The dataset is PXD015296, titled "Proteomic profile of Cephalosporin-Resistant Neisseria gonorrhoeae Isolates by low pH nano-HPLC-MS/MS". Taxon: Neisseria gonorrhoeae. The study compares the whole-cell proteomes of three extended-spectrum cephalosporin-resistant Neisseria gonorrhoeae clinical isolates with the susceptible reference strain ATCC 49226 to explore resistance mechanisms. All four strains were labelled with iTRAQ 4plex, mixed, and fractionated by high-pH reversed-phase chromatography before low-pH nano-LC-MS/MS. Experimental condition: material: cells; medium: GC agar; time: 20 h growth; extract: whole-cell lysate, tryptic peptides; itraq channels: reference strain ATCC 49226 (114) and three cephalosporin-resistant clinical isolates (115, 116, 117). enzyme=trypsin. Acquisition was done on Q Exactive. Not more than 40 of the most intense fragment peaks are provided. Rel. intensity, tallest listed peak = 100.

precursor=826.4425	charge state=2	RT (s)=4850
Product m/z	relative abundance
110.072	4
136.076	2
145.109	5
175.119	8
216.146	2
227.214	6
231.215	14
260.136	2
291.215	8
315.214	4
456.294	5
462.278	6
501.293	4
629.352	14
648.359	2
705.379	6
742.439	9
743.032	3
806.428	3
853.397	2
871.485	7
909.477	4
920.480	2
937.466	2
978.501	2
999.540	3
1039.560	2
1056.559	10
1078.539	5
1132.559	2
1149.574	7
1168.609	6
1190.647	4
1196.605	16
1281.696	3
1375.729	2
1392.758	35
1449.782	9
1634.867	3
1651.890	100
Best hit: none found
Precursor neutral mass: 1650.870 Da